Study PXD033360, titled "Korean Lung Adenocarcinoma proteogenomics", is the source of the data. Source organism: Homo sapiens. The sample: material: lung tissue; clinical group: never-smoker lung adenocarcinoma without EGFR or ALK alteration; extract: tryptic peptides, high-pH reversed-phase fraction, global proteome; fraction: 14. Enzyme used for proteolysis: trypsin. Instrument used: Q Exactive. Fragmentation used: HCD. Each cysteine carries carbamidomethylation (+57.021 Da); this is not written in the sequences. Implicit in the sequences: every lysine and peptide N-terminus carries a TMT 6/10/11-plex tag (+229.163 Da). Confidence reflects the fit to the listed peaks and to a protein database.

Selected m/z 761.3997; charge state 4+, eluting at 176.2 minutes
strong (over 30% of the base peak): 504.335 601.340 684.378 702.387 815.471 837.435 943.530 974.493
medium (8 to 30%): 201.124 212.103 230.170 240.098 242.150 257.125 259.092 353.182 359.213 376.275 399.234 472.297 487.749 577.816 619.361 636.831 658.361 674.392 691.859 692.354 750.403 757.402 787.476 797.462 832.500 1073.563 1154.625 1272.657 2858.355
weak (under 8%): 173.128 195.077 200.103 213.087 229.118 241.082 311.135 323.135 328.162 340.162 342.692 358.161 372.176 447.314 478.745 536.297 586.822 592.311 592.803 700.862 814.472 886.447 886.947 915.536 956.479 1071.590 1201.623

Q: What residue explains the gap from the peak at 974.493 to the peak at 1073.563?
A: The observed gap, 99.070, agrees with the residue mass of valine (V), 99.068.

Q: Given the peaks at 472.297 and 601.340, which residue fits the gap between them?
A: Spacing 129.043 -> glutamate (E), residue mass 129.043.

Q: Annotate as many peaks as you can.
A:
m/z 376.275: y1
m/z 447.314: y2
m/z 504.335: y3
m/z 619.361: y4
m/z 750.403: y5
m/z 837.435: y6
m/z 974.493: y7
m/z 487.749: y7(2+)
m/z 1073.563: y8
m/z 1201.623: y9
m/z 1272.657: y10
m/z 636.831: y10(2+)
m/z 700.862: y11(2+)
m/z 757.402: y12(2+)
m/z 886.447: y14(2+)
m/z 359.213: b1
m/z 472.297: b2
m/z 601.340: b3
m/z 702.387: b4
m/z 815.471: b5
m/z 943.530: b6
m/z 1071.590: b7
m/z 956.479: y7-H2O
m/z 478.745: y7-H2O(2+)
m/z 592.311: y9-H2O(2+)
m/z 592.803: y9-NH3(2+)
m/z 691.859: y11-H2O(2+)
m/z 692.354: y11-NH3(2+)
m/z 684.378: b4-H2O
m/z 797.462: b5-H2O
m/z 1154.625: b8-H2O
m/z 674.392: a4
m/z 787.476: a5
m/z 915.536: a6
m/z 173.128: int. TV-CO
m/z 200.103: int. QA
m/z 201.124: int. TV
m/z 229.118: int. VE
m/z 241.082: int. EE-H2O
m/z 242.150: int. LQ
m/z 257.125: int. QQ
m/z 259.092: int. EE
m/z 328.162: int. QAQ
m/z 358.161: int. VEE
m/z 372.176: int. EEL
m/z 230.170: tag ion
m/z 886.947: y14(2+) iso1

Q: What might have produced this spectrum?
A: ELETLQQTVEELQAQVHSMDGAK (0.99)

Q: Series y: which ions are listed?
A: y1, y2, y3, y4, y5, y6, y7, y8, y9, y10, y11, y12 and y14.

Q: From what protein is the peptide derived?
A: GRIP1-associated protein 1 (GRIPAP1, Q4V328), residues 500 to 522.

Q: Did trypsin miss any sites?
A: None were missed.

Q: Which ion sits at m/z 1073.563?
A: The peak at m/z 1073.563 is assigned to y8, which represents the last 8 residues (VHSMDGAK), charge 1+.